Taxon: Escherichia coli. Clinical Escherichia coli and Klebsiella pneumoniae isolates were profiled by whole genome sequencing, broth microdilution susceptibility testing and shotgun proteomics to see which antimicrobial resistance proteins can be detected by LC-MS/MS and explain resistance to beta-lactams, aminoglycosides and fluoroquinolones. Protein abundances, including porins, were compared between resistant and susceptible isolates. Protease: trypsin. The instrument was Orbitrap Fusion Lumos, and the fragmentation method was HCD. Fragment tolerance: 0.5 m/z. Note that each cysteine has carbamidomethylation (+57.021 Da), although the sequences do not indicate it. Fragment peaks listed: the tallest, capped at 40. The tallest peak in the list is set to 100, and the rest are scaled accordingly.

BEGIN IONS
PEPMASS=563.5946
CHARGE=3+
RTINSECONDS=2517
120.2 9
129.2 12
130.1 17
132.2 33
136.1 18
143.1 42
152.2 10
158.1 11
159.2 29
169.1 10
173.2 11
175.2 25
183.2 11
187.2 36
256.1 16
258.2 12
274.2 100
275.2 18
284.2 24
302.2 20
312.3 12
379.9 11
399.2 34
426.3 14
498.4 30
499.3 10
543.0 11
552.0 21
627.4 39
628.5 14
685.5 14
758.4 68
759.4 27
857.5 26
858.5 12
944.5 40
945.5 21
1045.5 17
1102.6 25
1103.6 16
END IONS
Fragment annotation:
158.1 y1-NH3
159.2 imm(W)
175.2 y1
274.2 a2
284.2 b2-H2O
302.2 b2
312.3 y2
379.9 y6^2
399.2 y3
498.4 y4
499.3 y4+i
543.0 y10-H2O^2
552.0 y10^2
627.4 y5
628.5 y5+i
685.5 y13-H2O^2
758.4 y6
759.4 y6+i
857.5 y7
858.5 y7+i
944.5 y8
945.5 y8+i
1045.5 y9
1102.6 y10
1103.6 y10+i
Proposed sequence: DWN[Deamidated]GLGTSVMEVSHR
Probability correct: 0.90
Modified residues: deamidation on N3
Elemental formula: C71H109N21O25S
Calculated mass: 1687.7624 Da
Precursor mass error: -0.3 ppm
Bond coverage: 11 of 14
Protein: Phosphoserine aminotransferase (serC, Q8XEA7)
Precursor neutral mass: 1687.762 Da
Order taken from the database: D1-W2, N3-L5